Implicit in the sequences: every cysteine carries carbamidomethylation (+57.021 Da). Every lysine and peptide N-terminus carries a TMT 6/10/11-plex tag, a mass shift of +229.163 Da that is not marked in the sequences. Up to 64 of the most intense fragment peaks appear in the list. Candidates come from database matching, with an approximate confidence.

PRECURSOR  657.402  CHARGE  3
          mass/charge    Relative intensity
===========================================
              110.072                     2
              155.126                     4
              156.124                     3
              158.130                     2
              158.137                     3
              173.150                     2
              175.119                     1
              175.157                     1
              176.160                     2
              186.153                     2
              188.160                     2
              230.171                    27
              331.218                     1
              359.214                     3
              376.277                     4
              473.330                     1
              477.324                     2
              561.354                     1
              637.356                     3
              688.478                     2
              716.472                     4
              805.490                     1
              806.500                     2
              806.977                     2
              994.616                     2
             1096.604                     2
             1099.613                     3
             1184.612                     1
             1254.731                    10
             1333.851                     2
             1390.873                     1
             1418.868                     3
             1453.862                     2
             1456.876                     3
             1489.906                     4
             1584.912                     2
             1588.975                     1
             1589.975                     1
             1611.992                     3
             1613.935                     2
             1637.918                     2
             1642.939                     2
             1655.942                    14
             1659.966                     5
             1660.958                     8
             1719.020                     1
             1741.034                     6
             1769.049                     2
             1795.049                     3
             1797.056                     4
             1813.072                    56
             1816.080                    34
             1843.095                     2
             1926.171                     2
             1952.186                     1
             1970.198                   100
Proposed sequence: EKPYKCTK
Confidence in the match: very likely
Monoisotopic mass: 1969.1842 Da | Bond coverage: 6 of 7 | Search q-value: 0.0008 | Neutral mass: 1969.184 Da
What each peak is: 1970.198 -> precursor, 230.171 -> whole tag, 1254.731 -> y6, 376.277 -> y1, 716.472 -> b2, 359.214 -> b1, 637.356 -> y3, 1611.992 -> y7, 806.500 -> y7++, 477.324 -> y2, 1333.851 -> b5, 688.478 -> a2, 994.616 -> y4, 331.218 -> a1

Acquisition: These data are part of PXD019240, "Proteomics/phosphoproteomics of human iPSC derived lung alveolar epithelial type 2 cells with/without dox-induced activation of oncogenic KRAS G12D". The sample was sourced from Homo sapiens. The proteins underwent trypsin digestion. What were the spectra measured on? Q Exactive HF-X. Fragment m/z values are singly charged equivalents where a charge could be assigned, and as recorded otherwise.